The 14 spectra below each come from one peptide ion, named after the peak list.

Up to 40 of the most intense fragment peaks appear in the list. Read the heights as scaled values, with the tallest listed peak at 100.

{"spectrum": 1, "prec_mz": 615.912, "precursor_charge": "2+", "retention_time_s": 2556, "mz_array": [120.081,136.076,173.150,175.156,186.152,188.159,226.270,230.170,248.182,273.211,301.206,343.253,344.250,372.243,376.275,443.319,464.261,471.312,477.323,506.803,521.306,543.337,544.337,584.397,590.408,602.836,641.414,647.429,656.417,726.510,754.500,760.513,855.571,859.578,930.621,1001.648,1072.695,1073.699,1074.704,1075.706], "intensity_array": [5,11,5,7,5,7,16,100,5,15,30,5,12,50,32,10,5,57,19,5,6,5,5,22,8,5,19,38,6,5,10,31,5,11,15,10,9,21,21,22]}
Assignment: [TMT6plex]-AAVIGLTK[TMT6plex] (99%)
Molecular formula: C51[13C]8H105N11[15N]2O14
Protein: Dehydrogenase/reductase SDR family member 6 (BDH2, Q9BUT1)
Peak assignments:
376.275: y1
477.323: y2
590.408: y3
647.429: y4
760.513: y5
859.578: y6
930.621: y7
301.206: b1
372.243: b2
471.312: b3
584.397: b4
641.414: b5
754.500: b6
273.211: a1
344.250: a2
443.319: a3
726.510: a6
230.170: intact tag

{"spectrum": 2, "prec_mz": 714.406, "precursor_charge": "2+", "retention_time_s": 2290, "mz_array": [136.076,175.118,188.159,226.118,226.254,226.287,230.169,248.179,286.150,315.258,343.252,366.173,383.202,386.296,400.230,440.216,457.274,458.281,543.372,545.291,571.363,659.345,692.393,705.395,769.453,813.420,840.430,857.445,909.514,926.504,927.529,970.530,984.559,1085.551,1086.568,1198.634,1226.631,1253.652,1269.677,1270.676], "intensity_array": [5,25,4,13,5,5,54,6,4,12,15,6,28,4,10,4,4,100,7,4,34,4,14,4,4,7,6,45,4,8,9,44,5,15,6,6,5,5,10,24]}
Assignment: [TMT6plex]-LDIPTGTTPQR (99%)
Molecular formula: C59[13C]4H107N16[15N]O20
Protein: Kinesin-like protein KIF11 (KIF11, P52732)
Peak assignments:
175.118: y1
400.230: y3
659.345: y6
857.445: y8
970.530: y9
1085.551: y10
343.252: b1
458.281: b2
571.363: b3
769.453: b5
927.529: b7
286.150: y2-NH3
383.202: y3-NH3
909.514: b7-H2O
315.258: a1
543.372: a3
705.395: precursor-H2O 2+
226.118: internal PQ
230.169: intact tag

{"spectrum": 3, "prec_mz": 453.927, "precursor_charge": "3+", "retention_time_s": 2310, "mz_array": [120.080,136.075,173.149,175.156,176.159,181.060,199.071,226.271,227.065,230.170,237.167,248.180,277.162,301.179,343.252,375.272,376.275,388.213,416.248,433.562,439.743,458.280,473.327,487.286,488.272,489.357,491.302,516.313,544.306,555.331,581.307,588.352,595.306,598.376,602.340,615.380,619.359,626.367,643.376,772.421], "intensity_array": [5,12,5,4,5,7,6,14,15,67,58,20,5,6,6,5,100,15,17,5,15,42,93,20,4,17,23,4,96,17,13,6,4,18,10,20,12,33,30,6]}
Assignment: [TMT6plex]-WAGVEDPK[TMT6plex] (99%)
Molecular formula: C57[13C]8H100N12[15N]2O17
Protein: U3 small nucleolar ribonucleoprotein protein IMP4 (IMP4, Q96G21)
Peak assignments:
376.275: y1
473.327: y2
237.167: y2 2+
588.352: y3
416.248: b1
487.286: b2
544.306: b3
643.376: b4
772.421: b5
516.313: a3
615.380: a4
230.170: intact tag

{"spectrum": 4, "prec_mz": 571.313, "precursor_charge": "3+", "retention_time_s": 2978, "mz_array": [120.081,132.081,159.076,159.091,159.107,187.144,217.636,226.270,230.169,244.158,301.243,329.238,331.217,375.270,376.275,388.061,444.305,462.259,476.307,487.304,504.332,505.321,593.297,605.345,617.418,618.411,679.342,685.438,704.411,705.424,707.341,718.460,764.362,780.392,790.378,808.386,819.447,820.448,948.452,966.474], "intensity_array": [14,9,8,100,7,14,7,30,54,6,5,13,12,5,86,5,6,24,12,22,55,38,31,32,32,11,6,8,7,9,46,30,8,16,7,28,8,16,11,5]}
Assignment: [TMT6plex]-TMMNTWTLQK[TMT6plex] (99%)
Molecular formula: C70[13C]8H128N16[15N]2O20S2
Protein: Endoplasmic reticulum aminopeptidase 1 (ERAP1, Q9NZ08)
Peak assignments:
376.275: y1
504.332: y2
617.418: y3
718.460: y4
331.217: b1
462.259: b2
593.297: b3
707.341: b4
808.386: b5
487.304: y2-NH3
244.158: y2-NH3 2+
790.378: b5-H2O
679.342: a4
780.392: a5
159.091: imm W
230.169: intact tag

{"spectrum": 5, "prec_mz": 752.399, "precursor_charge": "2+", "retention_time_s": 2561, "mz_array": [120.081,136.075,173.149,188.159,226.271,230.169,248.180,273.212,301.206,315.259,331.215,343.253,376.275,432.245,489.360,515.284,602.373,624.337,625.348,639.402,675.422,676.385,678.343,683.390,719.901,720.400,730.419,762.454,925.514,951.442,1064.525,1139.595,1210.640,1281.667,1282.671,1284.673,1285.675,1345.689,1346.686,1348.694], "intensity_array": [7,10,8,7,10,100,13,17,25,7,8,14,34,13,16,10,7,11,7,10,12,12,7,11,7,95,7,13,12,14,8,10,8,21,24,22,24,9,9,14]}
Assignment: [TMT6plex]-AMM[Oxidation]YSGELK[TMT6plex] (98%)
Molecular formula: C60[13C]8H112N12[15N]2O19S2
Protein: Inosine-5'-monophosphate dehydrogenase 2 (IMPDH2, P12268)
Peak assignments:
376.275: y1
489.360: y2
675.422: y4
762.454: y5
925.514: y6
301.206: b1
432.245: b2
1139.595: y8-CH4SO
515.284: b3-CH4SO
678.343: b4-CH4SO
951.442: b7-CH4SO
1064.525: b8-CH4SO
273.212: a1
720.400: precursor-CH4SO 2+
136.075: imm Y
230.169: intact tag

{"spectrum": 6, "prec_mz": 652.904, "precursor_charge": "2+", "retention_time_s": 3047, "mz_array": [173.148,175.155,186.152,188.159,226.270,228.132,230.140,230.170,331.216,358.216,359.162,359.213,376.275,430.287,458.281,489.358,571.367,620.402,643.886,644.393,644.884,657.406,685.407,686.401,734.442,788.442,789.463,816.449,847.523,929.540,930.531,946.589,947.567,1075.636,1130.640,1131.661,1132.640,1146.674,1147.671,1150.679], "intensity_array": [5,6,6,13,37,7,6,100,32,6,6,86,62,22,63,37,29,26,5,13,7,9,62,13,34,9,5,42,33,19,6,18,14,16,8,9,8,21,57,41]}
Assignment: [TMT6plex]-EVLNMLK[TMT6plex] (99%)
Molecular formula: C53[13C]8H107N11[15N]2O15S
Protein: Golgi apparatus protein 1 (GLG1, Q92896)
Peak assignments:
376.275: y1
489.358: y2
620.402: y3
734.442: y4
847.523: y5
946.589: y6
359.213: b1
458.281: b2
571.367: b3
685.407: b4
816.449: b5
929.540: b6
331.216: a1
430.287: a2
644.393: precursor-NH3 2+
228.132: internal LN
230.170: intact tag

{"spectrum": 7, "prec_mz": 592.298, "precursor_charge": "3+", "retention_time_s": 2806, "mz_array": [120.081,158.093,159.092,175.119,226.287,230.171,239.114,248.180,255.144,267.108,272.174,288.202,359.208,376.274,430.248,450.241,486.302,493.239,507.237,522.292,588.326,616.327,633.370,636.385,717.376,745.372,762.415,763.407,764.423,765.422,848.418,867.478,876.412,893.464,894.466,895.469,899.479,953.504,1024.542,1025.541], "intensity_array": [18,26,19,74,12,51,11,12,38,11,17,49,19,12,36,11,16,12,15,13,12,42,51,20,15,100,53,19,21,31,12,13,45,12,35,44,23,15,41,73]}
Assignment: [TMT6plex]-EAWEMHEFLTPR (99%)
Molecular formula: C78[13C]4H120N19[15N]O22S
Protein: InaD-like protein (PATJ, Q8NI35)
Peak assignments:
175.119: y1
272.174: y2
486.302: y4
633.370: y5
762.415: y6
899.479: y7
450.241: y7 2+
359.208: b1
430.248: b2
616.327: b3
745.372: b4
876.412: b5
507.237: b6 2+
158.093: y1-NH3
255.144: y2-NH3
588.326: a3
717.376: a4
848.418: a5
239.114: internal HE-CO
267.108: internal HE
120.081: imm F
159.092: imm W
230.171: intact tag

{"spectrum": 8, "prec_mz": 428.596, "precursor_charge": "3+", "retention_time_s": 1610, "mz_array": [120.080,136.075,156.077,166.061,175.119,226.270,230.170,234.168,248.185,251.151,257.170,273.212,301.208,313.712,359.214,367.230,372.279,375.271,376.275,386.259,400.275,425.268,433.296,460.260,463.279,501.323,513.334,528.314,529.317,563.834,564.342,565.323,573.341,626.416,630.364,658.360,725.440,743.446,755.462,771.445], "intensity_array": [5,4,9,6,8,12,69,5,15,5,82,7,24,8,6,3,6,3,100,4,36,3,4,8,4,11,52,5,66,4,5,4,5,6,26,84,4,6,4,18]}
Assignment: [TMT6plex]-AVEELHK[TMT6plex] (98%)
Molecular formula: C52[13C]8H100N12[15N]2O16
Protein: Nucleoprotein TPR (TPR, P12270)
Peak assignments:
376.275: y1
513.334: y2
257.170: y2 2+
626.416: y3
313.712: y3 2+
755.462: y4
301.208: b1
400.275: b2
529.317: b3
658.360: b4
771.445: b5
273.212: a1
372.279: a2
501.323: a3
630.364: a4
743.446: a5
251.151: internal LH
230.170: intact tag

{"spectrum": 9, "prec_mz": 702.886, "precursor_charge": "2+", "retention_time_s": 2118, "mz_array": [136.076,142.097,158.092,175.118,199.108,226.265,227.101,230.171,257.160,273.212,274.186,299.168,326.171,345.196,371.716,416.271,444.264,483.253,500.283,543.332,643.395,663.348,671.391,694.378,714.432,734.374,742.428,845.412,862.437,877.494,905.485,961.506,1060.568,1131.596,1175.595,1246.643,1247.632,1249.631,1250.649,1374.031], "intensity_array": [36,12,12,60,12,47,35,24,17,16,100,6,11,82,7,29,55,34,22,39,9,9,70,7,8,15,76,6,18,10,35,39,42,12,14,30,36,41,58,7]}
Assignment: [TMT6plex]-DVVQAYPEVR (99%)
Molecular formula: C60[13C]4H102N15[15N]O19
Protein: ATP-dependent RNA helicase A (DHX9, Q08211)
Peak assignments:
175.118: y1
274.186: y2
500.283: y4
663.348: y5
734.374: y6
862.437: y7
961.506: y8
1060.568: y9
345.196: b1
444.264: b2
543.332: b3
671.391: b4
742.428: b5
905.485: b6
158.092: y1-NH3
257.160: y2-NH3
483.253: y4-NH3
845.412: y7-NH3
416.271: a2
643.395: a4
714.432: a5
877.494: a6
694.378: precursor-NH3 2+
199.108: internal PE-CO
227.101: internal PE
299.168: internal VQA
326.171: internal PEV
136.076: imm Y
230.171: intact tag

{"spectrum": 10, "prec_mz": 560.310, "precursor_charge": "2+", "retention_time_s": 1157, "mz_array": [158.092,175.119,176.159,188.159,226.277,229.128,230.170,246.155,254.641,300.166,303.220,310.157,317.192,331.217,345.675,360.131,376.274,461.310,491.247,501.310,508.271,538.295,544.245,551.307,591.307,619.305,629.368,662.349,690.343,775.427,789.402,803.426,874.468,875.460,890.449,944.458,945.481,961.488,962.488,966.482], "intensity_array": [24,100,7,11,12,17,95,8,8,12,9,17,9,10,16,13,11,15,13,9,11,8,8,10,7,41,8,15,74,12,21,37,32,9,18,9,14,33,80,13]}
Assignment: [TMT6plex]-TC[Carbamidomethyl]QALAAR (99%)
Molecular formula: C43[13C]4H83N14[15N]O14S
Protein: tRNA (adenine(58)-N(1))-methyltransferase catalytic subunit TRMT61A (TRMT61A, Q96FX7)
Peak assignments:
175.119: y1
246.155: y2
317.192: y3
501.310: y5
629.368: y6
789.402: y7
331.217: b1
491.247: b2
619.305: b3
690.343: b4
803.426: b5
874.468: b6
158.092: y1-NH3
229.128: y2-NH3
300.166: y3-NH3
303.220: a1
591.307: a3
662.349: a4
775.427: a5
551.307: precursor-H2O 2+
360.131: internal C[Carbamidomethyl]QA
230.170: intact tag

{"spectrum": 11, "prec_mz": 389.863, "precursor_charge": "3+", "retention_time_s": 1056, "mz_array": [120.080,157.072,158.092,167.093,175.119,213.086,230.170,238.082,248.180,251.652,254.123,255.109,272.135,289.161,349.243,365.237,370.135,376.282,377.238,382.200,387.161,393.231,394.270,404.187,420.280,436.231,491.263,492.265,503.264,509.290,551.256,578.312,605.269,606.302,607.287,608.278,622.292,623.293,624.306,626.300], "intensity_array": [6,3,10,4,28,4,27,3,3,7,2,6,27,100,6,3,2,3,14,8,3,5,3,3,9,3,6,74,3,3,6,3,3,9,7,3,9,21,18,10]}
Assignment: [TMT6plex]-YHSDFNR (99%)
Molecular formula: C49[13C]4H75N14[15N]O15
Protein: Scaffold attachment factor B1 (SAFB, Q15424)
Peak assignments:
175.119: y1
289.161: y2
436.231: y3
551.256: y4
393.231: b1
158.092: y1-NH3
272.135: y2-NH3
365.237: a1
120.080: imm F
230.170: intact tag

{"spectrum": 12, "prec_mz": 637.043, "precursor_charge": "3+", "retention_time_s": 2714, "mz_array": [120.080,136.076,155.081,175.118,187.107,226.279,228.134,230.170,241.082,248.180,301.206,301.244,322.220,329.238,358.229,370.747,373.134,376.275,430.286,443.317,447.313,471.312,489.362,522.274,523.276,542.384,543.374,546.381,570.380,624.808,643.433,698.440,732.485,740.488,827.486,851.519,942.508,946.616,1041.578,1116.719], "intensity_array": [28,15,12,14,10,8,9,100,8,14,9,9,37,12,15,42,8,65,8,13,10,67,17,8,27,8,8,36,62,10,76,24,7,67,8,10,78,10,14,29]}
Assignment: [TMT6plex]-AGIVQEDVQPPGLK[TMT6plex] (99%)
Molecular formula: C80[13C]8H147N19[15N]2O25
Protein: Small integral membrane protein 20 (SMIM20, Q8N5G0)
Peak assignments:
376.275: y1
489.362: y2
546.381: y3
643.433: y4
322.220: y4 2+
740.488: y5
370.747: y5 2+
301.206: b1
358.229: b2
471.312: b3
570.380: b4
698.440: b5
827.486: b6
942.508: b7
1041.578: b8
851.519: y6-NH3
443.317: a3
542.384: a4
155.081: internal PG
228.134: internal VQ
373.134: internal QED
230.170: intact tag

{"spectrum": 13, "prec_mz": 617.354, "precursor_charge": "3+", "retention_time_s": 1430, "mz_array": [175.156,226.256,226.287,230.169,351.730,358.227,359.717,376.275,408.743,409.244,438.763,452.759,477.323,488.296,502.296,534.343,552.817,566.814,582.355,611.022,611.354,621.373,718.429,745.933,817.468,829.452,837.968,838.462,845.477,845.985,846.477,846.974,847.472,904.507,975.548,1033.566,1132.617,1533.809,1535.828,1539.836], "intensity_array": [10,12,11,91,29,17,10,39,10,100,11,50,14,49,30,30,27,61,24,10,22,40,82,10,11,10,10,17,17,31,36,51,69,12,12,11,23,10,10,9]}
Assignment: [TMT6plex]-K[TMT6plex]DDSVEPSGTK[TMT6plex] (99%)
Molecular formula: C71[13C]12H139N16[15N]3O27
Protein: E3 ubiquitin-protein ligase HERC2 (HERC2, O95714)
Peak assignments:
376.275: y1
477.323: y2
534.343: y3
621.373: y4
718.429: y5
359.717: y5 2+
847.472: y6
1033.566: y8
351.730: b2 2+
817.468: b3
409.244: b3 2+
904.507: b4
452.759: b4 2+
502.296: b5 2+
1132.617: b6
566.814: b6 2+
829.452: y6-H2O
611.354: precursor-H2O 3+
230.169: intact tag

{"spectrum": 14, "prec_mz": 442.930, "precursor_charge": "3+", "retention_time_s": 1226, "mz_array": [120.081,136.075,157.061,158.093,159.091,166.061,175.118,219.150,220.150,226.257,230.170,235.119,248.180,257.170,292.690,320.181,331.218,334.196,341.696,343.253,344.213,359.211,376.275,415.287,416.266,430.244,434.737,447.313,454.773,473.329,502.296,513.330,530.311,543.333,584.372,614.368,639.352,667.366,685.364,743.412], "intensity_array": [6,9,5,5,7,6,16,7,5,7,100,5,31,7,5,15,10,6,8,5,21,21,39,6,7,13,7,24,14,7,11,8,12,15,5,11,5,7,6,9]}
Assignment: [TMT6plex]-EAIAEHAK[TMT6plex] (99%)
Molecular formula: C53[13C]8H101N13[15N]2O17
Protein: Prolyl endopeptidase-like (PREPL, Q4J6C6)
Peak assignments:
376.275: y1
447.313: y2
584.372: y3
292.690: y3 2+
359.211: b1
430.244: b2
543.333: b3
614.368: b4
743.412: b5
331.218: a1
230.170: intact tag

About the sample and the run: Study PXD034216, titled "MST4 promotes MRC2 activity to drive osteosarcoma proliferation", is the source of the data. Organism of origin: Homo sapiens. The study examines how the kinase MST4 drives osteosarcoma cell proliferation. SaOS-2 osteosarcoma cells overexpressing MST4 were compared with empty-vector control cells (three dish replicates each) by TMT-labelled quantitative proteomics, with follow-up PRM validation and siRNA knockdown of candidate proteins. Experimental condition: strain: SaOS-2; material: osteosarcoma cells; tmt mix: MST4 overexpression and empty vector control, three replicates each. enzyme=trypsin. How were the spectra acquired? On Orbitrap Fusion, using HCD.